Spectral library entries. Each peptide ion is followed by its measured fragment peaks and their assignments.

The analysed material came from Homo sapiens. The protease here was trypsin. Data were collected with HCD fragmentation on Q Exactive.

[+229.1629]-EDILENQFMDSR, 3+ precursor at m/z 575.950
Mz: 101.072, relInt: 70, id: imm Q
Mz: 102.056, relInt: 271, id: imm E
Mz: 104.053, relInt: 87, id: imm M
Mz: 110.072, relInt: 100
Mz: 112.087, relInt: 42, id: imm R-NH3
Mz: 116.071, relInt: 57
Mz: 120.081, relInt: 365, id: imm F
Mz: 132.077, relInt: 52
Mz: 136.076, relInt: 211
Mz: 158.093, relInt: 96, id: y1-NH3
Mz: 175.119, relInt: 171, id: y1
Mz: 226.083, relInt: 125
Mz: 230.171, relInt: 225, id: cleaved tag
Mz: 243.109, relInt: 47, id: internal NQ
Mz: 245.125, relInt: 76, id: y2-NH3
Mz: 246.166, relInt: 259
Mz: 248.182, relInt: 44
Mz: 262.151, relInt: 770, id: y2
Mz: 359.209, relInt: 77
Mz: 360.153, relInt: 47, id: y3-NH3
Mz: 376.277, relInt: 292
Mz: 377.178, relInt: 107, id: y3
Mz: 439.161, relInt: 42
Mz: 473.331, relInt: 71
Mz: 474.241, relInt: 999, id: b2
Mz: 505.319, relInt: 52
Mz: 508.220, relInt: 175, id: y4
Mz: 515.303, relInt: 137
Mz: 536.305, relInt: 44
Mz: 537.280, relInt: 41
Mz: 559.332, relInt: 122, id: a3
Mz: 587.325, relInt: 763, id: b3
Mz: 628.388, relInt: 70
Mz: 655.288, relInt: 234, id: y5
Mz: 672.410, relInt: 62, id: a4
Mz: 700.410, relInt: 342, id: b4
Mz: 742.360, relInt: 74
Mz: 766.319, relInt: 53, id: y6-NH3
Mz: 829.455, relInt: 191, id: b5
Mz: 897.385, relInt: 72, id: y7
Assignment confidence: very strong

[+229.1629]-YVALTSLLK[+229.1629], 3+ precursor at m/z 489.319
Mz: 110.072, relInt: 158
Mz: 120.081, relInt: 108
Mz: 136.076, relInt: 63, id: imm Y
Mz: 171.077, relInt: 61
Mz: 173.129, relInt: 121, id: internal SL-CO
Mz: 199.181, relInt: 33
Mz: 201.123, relInt: 45, id: internal SL
Mz: 230.171, relInt: 437, id: cleaved tag
Mz: 248.181, relInt: 157
Mz: 343.255, relInt: 44
Mz: 365.239, relInt: 64, id: a1
Mz: 375.274, relInt: 32
Mz: 376.276, relInt: 930, id: y1
Mz: 393.234, relInt: 245, id: b1
Mz: 409.754, relInt: 33
Mz: 464.309, relInt: 64, id: a2
Mz: 477.322, relInt: 43
Mz: 491.310, relInt: 34
Mz: 492.303, relInt: 415, id: b2
Mz: 535.344, relInt: 59, id: a3
Mz: 547.343, relInt: 31
Mz: 561.357, relInt: 40
Mz: 562.340, relInt: 36
Mz: 563.340, relInt: 999, id: b3
Mz: 578.369, relInt: 37
Mz: 591.371, relInt: 39
Mz: 598.356, relInt: 38
Mz: 602.443, relInt: 122, id: y3
Mz: 616.366, relInt: 80
Mz: 648.436, relInt: 42
Mz: 676.423, relInt: 319, id: b4
Mz: 689.473, relInt: 107, id: y4
Mz: 733.448, relInt: 31
Mz: 759.460, relInt: 162, id: b5-H2O
Mz: 777.473, relInt: 117, id: b5
Mz: 790.524, relInt: 38, id: y5
Mz: 795.460, relInt: 51
Mz: 828.483, relInt: 81
Mz: 846.493, relInt: 188, id: b6-H2O
Mz: 864.505, relInt: 62, id: b6
Assignment confidence: very strong

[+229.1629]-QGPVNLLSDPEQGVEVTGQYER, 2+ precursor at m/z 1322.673
Mz: 138.055, relInt: 36
Mz: 165.752, relInt: 42
Mz: 175.119, relInt: 137, id: y1
Mz: 176.160, relInt: 30
Mz: 204.087, relInt: 34
Mz: 230.171, relInt: 274, id: cleaved tag
Mz: 247.197, relInt: 35
Mz: 330.235, relInt: 122, id: a1
Mz: 355.161, relInt: 36, id: internal PEQ
Mz: 358.230, relInt: 300, id: b1
Mz: 415.251, relInt: 200, id: b2
Mz: 473.329, relInt: 33
Mz: 583.377, relInt: 119, id: a4
Mz: 611.374, relInt: 116, id: b4
Mz: 652.304, relInt: 63, id: y5
Mz: 697.411, relInt: 35
Mz: 725.416, relInt: 286, id: b5
Mz: 753.358, relInt: 72, id: y6
Mz: 810.502, relInt: 63, id: a6
Mz: 838.502, relInt: 196, id: b6
Mz: 852.423, relInt: 104, id: y7
Mz: 853.415, relInt: 32
Mz: 951.584, relInt: 163, id: b7
Mz: 981.464, relInt: 68, id: y8
Mz: 1038.620, relInt: 52, id: b8
Mz: 1039.605, relInt: 31
Mz: 1135.607, relInt: 39
Mz: 1136.616, relInt: 79, id: b9-NH3
Mz: 1137.565, relInt: 86, id: y10
Mz: 1138.553, relInt: 38
Mz: 1153.644, relInt: 578, id: b9
Mz: 1265.611, relInt: 70, id: y11
Mz: 1313.651, relInt: 40
Mz: 1314.172, relInt: 115, id: precursor-NH3++
Mz: 1315.139, relInt: 37
Mz: 1474.699, relInt: 53, id: y13-NH3
Mz: 1491.710, relInt: 999, id: y13
Mz: 1606.704, relInt: 47
Mz: 1693.778, relInt: 74, id: y15
Mz: 1806.838, relInt: 55, id: y16
Assignment confidence: very strong

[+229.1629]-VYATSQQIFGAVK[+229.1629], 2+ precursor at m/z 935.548
Mz: 101.071, relInt: 52, id: imm Q
Mz: 110.072, relInt: 87
Mz: 120.081, relInt: 56, id: imm F
Mz: 138.055, relInt: 93
Mz: 188.160, relInt: 81
Mz: 230.171, relInt: 999, id: cleaved tag
Mz: 248.181, relInt: 579
Mz: 301.244, relInt: 218, id: a1
Mz: 329.239, relInt: 331, id: b1
Mz: 376.276, relInt: 470, id: y1
Mz: 377.240, relInt: 50
Mz: 473.330, relInt: 536
Mz: 475.345, relInt: 151, id: y2
Mz: 492.303, relInt: 257, id: b2
Mz: 546.382, relInt: 87, id: y3
Mz: 563.340, relInt: 221, id: b3
Mz: 603.404, relInt: 230, id: y4
Mz: 644.836, relInt: 253
Mz: 654.380, relInt: 53, id: y10++
Mz: 664.387, relInt: 142, id: b4
Mz: 744.895, relInt: 77
Mz: 750.473, relInt: 266, id: y5
Mz: 751.451, relInt: 80
Mz: 863.560, relInt: 116, id: y6
Mz: 879.476, relInt: 118, id: b6
Mz: 896.509, relInt: 53
Mz: 897.535, relInt: 60
Mz: 901.461, relInt: 75
Mz: 991.619, relInt: 57, id: y7
Mz: 1007.536, relInt: 219, id: b7
Mz: 1120.625, relInt: 126, id: b8
Mz: 1206.708, relInt: 75, id: y9
Mz: 1267.691, relInt: 50, id: b9
Mz: 1288.670, relInt: 74
Mz: 1307.737, relInt: 69
Mz: 1324.706, relInt: 51, id: b10
Mz: 1378.783, relInt: 58, id: y11
Mz: 1395.750, relInt: 54, id: b11
Mz: 1541.862, relInt: 78, id: y12
Mz: 1712.964, relInt: 75
Assignment confidence: very strong

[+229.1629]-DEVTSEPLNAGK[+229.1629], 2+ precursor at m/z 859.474
Mz: 173.150, relInt: 88
Mz: 188.160, relInt: 82
Mz: 230.171, relInt: 999, id: cleaved tag
Mz: 345.197, relInt: 174, id: b1
Mz: 376.276, relInt: 186, id: y1
Mz: 416.235, relInt: 135
Mz: 433.299, relInt: 346, id: y2
Mz: 446.244, relInt: 103, id: a2
Mz: 458.283, relInt: 85
Mz: 474.240, relInt: 281, id: b2
Mz: 504.334, relInt: 109, id: y3
Mz: 531.262, relInt: 232
Mz: 562.341, relInt: 161
Mz: 573.308, relInt: 174, id: b3
Mz: 586.341, relInt: 162
Mz: 618.383, relInt: 95, id: y4
Mz: 640.328, relInt: 77
Mz: 665.840, relInt: 109
Mz: 666.343, relInt: 129
Mz: 667.400, relInt: 90
Mz: 674.357, relInt: 131, id: b4
Mz: 691.385, relInt: 112
Mz: 700.361, relInt: 77
Mz: 729.714, relInt: 92
Mz: 730.048, relInt: 417
Mz: 730.381, relInt: 869
Mz: 730.716, relInt: 473
Mz: 761.387, relInt: 125, id: b5
Mz: 762.418, relInt: 135
Mz: 814.402, relInt: 86
Mz: 828.516, relInt: 370, id: y6
Mz: 829.542, relInt: 124
Mz: 829.940, relInt: 104
Mz: 862.438, relInt: 102, id: a6
Mz: 890.432, relInt: 263, id: b6
Mz: 1016.009, relInt: 167
Mz: 1016.507, relInt: 284
Mz: 1145.648, relInt: 88, id: y9
Mz: 1562.826, relInt: 96
Mz: 1563.830, relInt: 109
Assignment confidence: very strong